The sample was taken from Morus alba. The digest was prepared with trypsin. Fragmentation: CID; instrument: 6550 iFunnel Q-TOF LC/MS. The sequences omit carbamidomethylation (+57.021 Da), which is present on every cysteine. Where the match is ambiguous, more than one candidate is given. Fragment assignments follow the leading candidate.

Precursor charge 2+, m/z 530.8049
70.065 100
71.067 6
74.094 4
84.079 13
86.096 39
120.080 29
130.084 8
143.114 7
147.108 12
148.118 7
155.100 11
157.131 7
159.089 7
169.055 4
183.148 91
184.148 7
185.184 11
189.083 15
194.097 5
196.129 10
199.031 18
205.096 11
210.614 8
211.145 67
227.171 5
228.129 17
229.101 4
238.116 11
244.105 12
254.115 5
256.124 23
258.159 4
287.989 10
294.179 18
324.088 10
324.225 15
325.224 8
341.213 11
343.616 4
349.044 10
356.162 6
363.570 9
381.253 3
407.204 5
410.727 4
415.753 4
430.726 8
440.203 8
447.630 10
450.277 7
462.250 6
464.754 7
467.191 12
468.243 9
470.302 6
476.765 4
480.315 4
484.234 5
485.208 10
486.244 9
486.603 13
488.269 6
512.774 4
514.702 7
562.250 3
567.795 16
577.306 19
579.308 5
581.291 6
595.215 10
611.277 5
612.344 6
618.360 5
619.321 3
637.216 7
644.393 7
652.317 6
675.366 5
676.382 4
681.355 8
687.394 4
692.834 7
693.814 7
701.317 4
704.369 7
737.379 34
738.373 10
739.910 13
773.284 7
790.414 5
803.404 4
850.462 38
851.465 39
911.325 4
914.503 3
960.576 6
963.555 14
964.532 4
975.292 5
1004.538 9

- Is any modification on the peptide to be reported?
  No, there is none to report.

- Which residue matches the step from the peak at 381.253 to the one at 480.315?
  A gap of 99.062 fits valine (V), residue mass 99.068.

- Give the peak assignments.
  y2: 294.18
y5: 581.29
y7: 737.38
y8: 850.46
y9: 963.56
b2: 211.15
b3: 324.23
b4: 381.25
b5: 480.32
b9: 914.50
y1-NH3: 130.08
a2: 183.15
immonium P: 70.07
immonium L/I: 86.10
immonium F: 120.08
immonium P iso1: 71.07
y8 iso1: 851.47

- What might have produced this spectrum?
  - PILGVSEAFK: 99%

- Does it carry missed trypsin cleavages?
  It has none.

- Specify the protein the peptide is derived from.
  Aspartate aminotransferase (L484_014455, W9QJN2, Morus notabilis), residues 76 to 85.

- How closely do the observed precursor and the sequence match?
  Since the calculated m/z is 530.8055, the error works out to -1.1 ppm.

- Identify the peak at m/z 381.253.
  Peak at m/z 381.253, assigned b4: the first 4 residues (PILG), charge 1+.